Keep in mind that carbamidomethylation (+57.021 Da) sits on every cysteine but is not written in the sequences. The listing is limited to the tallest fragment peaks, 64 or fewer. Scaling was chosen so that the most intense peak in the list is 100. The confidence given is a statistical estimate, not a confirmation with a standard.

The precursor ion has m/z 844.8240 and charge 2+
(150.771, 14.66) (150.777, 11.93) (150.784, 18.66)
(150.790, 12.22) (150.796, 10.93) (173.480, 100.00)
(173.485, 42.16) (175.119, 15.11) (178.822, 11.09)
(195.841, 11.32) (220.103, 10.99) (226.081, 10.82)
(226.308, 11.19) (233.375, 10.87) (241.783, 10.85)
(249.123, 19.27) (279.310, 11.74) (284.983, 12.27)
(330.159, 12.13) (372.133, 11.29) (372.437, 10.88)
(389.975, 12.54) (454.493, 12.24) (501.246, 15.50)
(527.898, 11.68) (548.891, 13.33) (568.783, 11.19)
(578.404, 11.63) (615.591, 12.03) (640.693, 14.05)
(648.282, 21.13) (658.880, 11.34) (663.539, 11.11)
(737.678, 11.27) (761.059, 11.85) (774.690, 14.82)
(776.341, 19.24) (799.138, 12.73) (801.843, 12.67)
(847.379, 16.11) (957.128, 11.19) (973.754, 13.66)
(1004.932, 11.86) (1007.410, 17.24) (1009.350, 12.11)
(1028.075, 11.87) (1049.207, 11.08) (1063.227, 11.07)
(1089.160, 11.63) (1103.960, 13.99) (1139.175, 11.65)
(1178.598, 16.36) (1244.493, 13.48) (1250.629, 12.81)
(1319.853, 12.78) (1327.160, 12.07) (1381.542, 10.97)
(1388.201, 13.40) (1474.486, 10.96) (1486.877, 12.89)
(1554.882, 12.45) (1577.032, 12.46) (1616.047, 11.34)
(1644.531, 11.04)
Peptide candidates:
1. EFEEM(ox)CAQM(ox)YYR: fairly high, 90%
Modified residues: oxidation on M5 and oxidation on M9
Elemental formula: C71H101N17O25S3
Intensity explained: 13%
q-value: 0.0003
Measured neutral mass: 1687.633 Da
Stretches of unproven order: E1-M5
Identified fragments:
- y1, 175.119
- a2, 249.123
- y3, 501.246
- y4, 648.282
- y5, 776.341
- y6, 847.379
- y7, 1007.410

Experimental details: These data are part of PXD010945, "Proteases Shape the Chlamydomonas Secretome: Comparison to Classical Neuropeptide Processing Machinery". In terms of species, the sample is from Chlamydomonas reinhardtii. Conditions of this sample: material: soluble secretome of mating gametes; extract: SDS-PAGE gel slice, tryptic digest. Digestion: trypsin. The mass spectrometer used was Orbitrap Fusion, with HCD as the fragmentation method.